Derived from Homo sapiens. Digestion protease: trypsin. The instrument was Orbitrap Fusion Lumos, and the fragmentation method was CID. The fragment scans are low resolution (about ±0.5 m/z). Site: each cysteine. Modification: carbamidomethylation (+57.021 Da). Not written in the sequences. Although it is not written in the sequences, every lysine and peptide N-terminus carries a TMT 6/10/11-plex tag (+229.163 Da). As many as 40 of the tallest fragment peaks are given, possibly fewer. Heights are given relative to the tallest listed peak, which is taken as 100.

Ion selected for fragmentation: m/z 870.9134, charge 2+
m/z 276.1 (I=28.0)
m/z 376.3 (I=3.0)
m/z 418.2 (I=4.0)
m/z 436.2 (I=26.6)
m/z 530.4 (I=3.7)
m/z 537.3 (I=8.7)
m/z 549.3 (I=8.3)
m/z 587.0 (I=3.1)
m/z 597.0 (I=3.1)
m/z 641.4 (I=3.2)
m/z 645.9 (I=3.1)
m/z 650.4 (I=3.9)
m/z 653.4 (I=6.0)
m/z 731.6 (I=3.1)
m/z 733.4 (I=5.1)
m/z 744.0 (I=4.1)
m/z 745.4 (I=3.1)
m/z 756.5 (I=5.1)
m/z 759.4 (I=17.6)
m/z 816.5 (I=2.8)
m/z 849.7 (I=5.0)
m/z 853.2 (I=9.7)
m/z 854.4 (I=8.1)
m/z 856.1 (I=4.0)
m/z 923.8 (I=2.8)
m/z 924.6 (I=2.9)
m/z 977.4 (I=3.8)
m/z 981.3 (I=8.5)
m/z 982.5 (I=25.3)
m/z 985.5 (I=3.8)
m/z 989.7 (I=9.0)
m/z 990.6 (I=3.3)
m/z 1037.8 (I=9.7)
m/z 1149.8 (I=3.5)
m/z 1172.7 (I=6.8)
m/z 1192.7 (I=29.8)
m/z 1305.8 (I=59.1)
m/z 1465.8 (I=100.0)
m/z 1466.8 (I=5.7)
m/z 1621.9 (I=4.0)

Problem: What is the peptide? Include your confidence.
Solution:
#1 TFYDPEPILCPC 0.99

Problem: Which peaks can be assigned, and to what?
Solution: 276.1 [y2], 436.2 [y3], 549.3 [y4], 759.4 [y6], 985.5 [y8], 641.4 [b3], 756.5 [b4], 982.5 [b6], 1192.7 [b8], 1305.8 [b9], 1465.8 [b10], 418.2 [y3-H2O], 1466.8 [b10 M+1]

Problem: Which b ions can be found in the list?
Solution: b3, b4, b6, b8, b9 and b10.

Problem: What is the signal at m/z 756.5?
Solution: The ion b4 gives the peak at m/z 756.5; it corresponds to the first 4 residues (TFYD), charge 1+.

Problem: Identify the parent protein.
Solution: Melanoma antigen preferentially expressed in tumors (PRAME, P78395), residues 494 to 505.

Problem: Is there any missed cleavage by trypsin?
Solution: It has none.